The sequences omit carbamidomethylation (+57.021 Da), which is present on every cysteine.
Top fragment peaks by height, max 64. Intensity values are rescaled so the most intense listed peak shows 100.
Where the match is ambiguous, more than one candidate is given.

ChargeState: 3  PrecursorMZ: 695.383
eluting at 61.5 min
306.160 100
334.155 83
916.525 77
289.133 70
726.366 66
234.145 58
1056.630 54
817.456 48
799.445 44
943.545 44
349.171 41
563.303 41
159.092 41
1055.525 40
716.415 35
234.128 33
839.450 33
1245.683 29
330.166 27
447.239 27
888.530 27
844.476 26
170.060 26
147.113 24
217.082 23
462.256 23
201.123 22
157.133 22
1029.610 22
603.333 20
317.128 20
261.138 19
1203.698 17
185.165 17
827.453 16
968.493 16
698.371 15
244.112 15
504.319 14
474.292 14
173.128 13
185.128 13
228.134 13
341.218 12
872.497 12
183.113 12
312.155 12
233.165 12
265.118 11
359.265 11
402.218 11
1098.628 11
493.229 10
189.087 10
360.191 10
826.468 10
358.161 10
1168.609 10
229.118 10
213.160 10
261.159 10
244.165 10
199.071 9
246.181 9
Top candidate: AIDRFLTVLSELYTIDSK [almost certain]
Mods: none
Elemental formula: C95H154N22O30
Theoretical neutral mass: 2083.1201 Da
Backbone bonds with an ion: 13 of 17
From protein: Negative modulator of initiation of replication (seqA, B6EHM3)
Species: Aliivibrio salmonicida
Order not fixed by the main ion series: A1-I2, D3-L6
Fragment ions:
306.160 100 [unassigned]
334.155 83 [unassigned]
916.525 77 [b_8]
289.133 70 [unassigned]
726.366 66 [y_6]
234.145 58 [y_2]
1056.630 54 [unassigned]
817.456 48 [b_7]
799.445 44 [b_7-18]
943.545 44 [unassigned]
349.171 41 [y_3]
563.303 41 [y_5]
159.092 41 [unassigned]
1055.525 40 [y_9]
716.415 35 [b_6]
234.128 33 [unassigned]
839.450 33 [y_7]
1245.683 29 [b_11]
330.166 27 [int(LSE)]
447.239 27 [unassigned]
888.530 27 [a_8]
844.476 26 [unassigned]
170.060 26 [unassigned]
147.113 24 [y_1]
217.082 23 [int(SE)]
462.256 23 [y_4]
201.123 22 [int(TV)]
157.133 22 [a_2]
1029.610 22 [b_9]
603.333 20 [unassigned]
317.128 20 [unassigned]
261.138 19 [unassigned]
1203.698 17 [unassigned]
185.165 17 [int(VL-28)]
827.453 16 [unassigned]
968.493 16 [y_8]
698.371 15 [unassigned]
244.112 15 [unassigned]
504.319 14 [unassigned]
474.292 14 [unassigned]
173.128 13 [int(TV-28)]
185.128 13 [b_2]
228.134 13 [unassigned]
341.218 12 [unassigned]
872.497 12 [unassigned]
183.113 12 [int(TV-18)]
312.155 12 [int(LSE-18)]
233.165 12 [int(FL-28)]
265.118 11 [int(YT)]
359.265 11 [unassigned]
402.218 11 [unassigned]
1098.628 11 [b_10-18]
493.229 10 [int(SELY)]
189.087 10 [int(SE-28)]
360.191 10 [unassigned]
826.468 10 [unassigned]
358.161 10 [unassigned]
1168.609 10 [y_10]
229.118 10 [int(ID)]
213.160 10 [int(VL)]
261.159 10 [int(FL)]
244.165 10 [unassigned]
199.071 9 [int(SE-18)]
246.181 9 [unassigned]

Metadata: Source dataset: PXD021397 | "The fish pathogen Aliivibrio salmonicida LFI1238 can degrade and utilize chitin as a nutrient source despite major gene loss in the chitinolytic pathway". Organism of origin: Aliivibrio salmonicida LFI1238. Digestion: trypsin. Fragmentation by HCD; spectra measured on Q Exactive.